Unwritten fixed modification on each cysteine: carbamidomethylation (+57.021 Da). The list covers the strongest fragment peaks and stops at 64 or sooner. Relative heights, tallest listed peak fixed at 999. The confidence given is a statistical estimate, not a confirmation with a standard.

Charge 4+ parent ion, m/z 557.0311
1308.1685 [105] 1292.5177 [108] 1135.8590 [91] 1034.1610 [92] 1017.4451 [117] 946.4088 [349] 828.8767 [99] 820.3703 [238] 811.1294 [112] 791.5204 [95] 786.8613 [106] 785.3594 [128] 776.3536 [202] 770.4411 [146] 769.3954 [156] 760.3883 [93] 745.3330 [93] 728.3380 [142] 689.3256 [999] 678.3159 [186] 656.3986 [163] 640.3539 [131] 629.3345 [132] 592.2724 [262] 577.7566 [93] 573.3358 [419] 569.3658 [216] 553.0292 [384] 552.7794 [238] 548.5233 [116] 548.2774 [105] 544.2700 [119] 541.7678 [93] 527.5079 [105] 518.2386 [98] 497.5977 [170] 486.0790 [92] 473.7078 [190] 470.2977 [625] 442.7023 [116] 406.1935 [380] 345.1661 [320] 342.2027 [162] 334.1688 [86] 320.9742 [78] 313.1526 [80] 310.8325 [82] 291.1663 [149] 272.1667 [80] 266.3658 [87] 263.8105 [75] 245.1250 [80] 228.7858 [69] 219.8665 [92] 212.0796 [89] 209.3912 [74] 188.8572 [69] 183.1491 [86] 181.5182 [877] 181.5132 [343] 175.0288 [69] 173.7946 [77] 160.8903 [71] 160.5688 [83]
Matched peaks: 291.1663 is y(3) | 406.1935 is y(4) | 592.2724 is y(5) | 689.3256 is y(6) | 345.1661 is y(6)++ | 946.4088 is y(8) | 473.7078 is y(8)++ | 1017.4451 is y(9) | 577.7566 is y(10)++ | 728.3380 is y(13)++ | 785.3594 is y(14)++ | 828.8767 is y(15)++ | 470.2977 is b(4) | 569.3658 is b(5) | 656.3986 is b(6) | 770.4411 is b(7) | 640.3539 is b(12)++ | 776.3536 is y(14)-H2O++ | 760.3883 is b(14)-NH3++ | 552.7794 is parent-NH3++++ | 342.2027 is internal VLE | 553.0292 is parent-NH3++++ isotope
Candidate peptides: {"KVLEVSNTSLHAPCPWDSGK": "99%"}
Modifications: only the fixed ones
Elemental formula: C97H153N27O31S
Precursor error: +0.3 ppm
Backbone bonds with an ion: 11 of 19
Source protein: Phosphoribosylformylglycinamidine cyclo-ligase (CHLRE_07g318750v5, A8I6R4)
Protein positions: 232-251
Taxon: Chlamydomonas reinhardtii
Observed mass: 2224.095 Da

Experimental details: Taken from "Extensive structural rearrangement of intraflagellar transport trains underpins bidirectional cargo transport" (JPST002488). The material is from Chlamydomonas reinhardtii. Deciliated cilia cross-linked in situ with 1 mM DSSO, acetone precipitated, reduced, alkylated, digested with trypsin/LysC, C18 desalted, fractionated by Superdex 30 size exclusion chromatography; Orbitrap Eclipse LC-MS with FAIMS at several compensation voltages. Sample details: strain: CC-4422 (dhc1b-3, mt+); genotype: dhc1b-3 temperature-sensitive dynein-2 heavy chain mutant; material: cilia; treatment: 34 °C for 10 hours, in situ DSSO cross-linking; medium: Tris-acetate-phosphate (TAP); extract: DSSO cross-linked peptides, size exclusion chromatography fraction; fraction: SEC C4. Peptides were produced with trypsin as the protease. Spectra from Orbitrap Eclipse.